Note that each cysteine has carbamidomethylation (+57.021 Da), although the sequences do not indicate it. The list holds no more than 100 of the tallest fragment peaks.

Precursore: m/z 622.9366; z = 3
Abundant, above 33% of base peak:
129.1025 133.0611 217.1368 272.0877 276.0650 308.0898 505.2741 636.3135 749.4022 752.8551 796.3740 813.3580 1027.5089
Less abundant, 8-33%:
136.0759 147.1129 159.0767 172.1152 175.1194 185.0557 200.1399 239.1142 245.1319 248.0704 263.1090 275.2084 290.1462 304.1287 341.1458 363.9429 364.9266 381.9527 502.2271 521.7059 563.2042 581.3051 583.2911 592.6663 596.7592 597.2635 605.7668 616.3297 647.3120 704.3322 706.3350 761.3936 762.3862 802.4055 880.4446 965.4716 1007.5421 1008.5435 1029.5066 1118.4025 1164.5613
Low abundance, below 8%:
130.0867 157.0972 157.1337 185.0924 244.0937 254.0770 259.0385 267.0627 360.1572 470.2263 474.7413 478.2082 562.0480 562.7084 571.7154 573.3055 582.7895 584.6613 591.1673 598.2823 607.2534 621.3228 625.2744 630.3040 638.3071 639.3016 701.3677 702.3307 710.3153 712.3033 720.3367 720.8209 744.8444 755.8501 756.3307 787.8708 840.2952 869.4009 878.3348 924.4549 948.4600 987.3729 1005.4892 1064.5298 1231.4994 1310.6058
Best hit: DCSPNEHFMIMGATTR
Confidence: 99%
Precursor error: +1.1 ppm | Share of listed intensity explained: 38% | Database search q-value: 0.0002 | Precursor neutral mass: 1865.788 Da
Labelled peaks:
m/z 175.1194: y1 +R
m/z 505.2741: y5
m/z 636.3135: y6 +M
m/z 749.4022: y7 +I
m/z 880.4446: y8 +M
m/z 1027.5089: y9 +F
m/z 1164.5613: y10 +H
m/z 582.7895: y10²⁺
m/z 647.3120: y11²⁺ +E
m/z 704.3322: y12²⁺ +N
m/z 752.8551: y13²⁺ +P
m/z 796.3740: y14²⁺ +S
m/z 276.0650: b2 +DC
m/z 840.2952: b7
m/z 987.3729: b8 +F
m/z 1118.4025: b9 +M
m/z 1231.4994: b10 +I
m/z 638.3071: y11-H2O²⁺
m/z 787.8708: y14-NH3²⁺
m/z 607.2534: b10-H2O²⁺
m/z 248.0704: a2
m/z 341.1458: internal PNE
m/z 478.2082: internal PNEH
m/z 625.2744: internal PNEHF
m/z 583.2911: y10²⁺+i

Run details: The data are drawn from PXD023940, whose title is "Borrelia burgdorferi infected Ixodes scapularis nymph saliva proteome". Recorded for this sample: organism: Ixodes scapularis; material: saliva. For digestion, trypsin was used. Acquisition instrument: Q Exactive.